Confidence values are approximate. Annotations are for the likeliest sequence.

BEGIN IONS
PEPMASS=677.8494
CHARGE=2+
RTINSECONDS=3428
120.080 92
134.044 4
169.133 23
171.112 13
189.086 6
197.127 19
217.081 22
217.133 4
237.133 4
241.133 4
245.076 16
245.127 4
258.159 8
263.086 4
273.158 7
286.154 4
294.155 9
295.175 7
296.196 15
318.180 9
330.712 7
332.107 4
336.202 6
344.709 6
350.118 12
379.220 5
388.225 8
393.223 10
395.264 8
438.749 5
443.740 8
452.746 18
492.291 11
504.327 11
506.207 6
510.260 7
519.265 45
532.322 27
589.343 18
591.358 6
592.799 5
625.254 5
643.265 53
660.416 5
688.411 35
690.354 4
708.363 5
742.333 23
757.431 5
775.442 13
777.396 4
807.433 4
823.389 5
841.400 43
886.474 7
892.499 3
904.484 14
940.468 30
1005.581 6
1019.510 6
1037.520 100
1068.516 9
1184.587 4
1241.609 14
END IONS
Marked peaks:
120.080	imm F
134.044	y1
169.133	int. PV-CO
171.112	b2
189.086	int. SE-CO
197.127	int. PV
217.081	int. SE
217.133	int. FP-CO
237.133	int. VH
245.076	y2-H2O
245.127	int. FP
263.086	y2
294.155	int. VHG
296.196	int. PVV
318.180	b3
332.107	y3-H2O
336.202	int. VVH
350.118	y3
393.223	int. VVHG
395.264	int. PVVV
506.207	y5
510.260	y10-H2O++
519.265	y10++
532.322	int. PVVVH
589.343	int. PVVVHG
592.799	y11++
625.254	y6-H2O
643.265	y6
742.333	y7
823.389	y8-H2O
841.400	y8
940.468	y9
1005.581	b10
1019.510	y10-H2O
1037.520	y10
1184.587	y11
1241.609	y12
Hits:
1. LGFPVVVHGVSED: high
Modifications: none | Molecular formula: C62H95N15O19 | Calculated mass: 1353.6929 Da | Mass error: -6.4 ppm | Share of listed intensity explained: 75% | Backbone bonds with an ion: 11 of 12 | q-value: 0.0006 | Specificity: one end was not made by the enzyme | Order not shown by the fragments: G9-V10

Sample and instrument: Cleavage enzyme: trypsin. Setup: Orbitrap Fusion Lumos, HCD.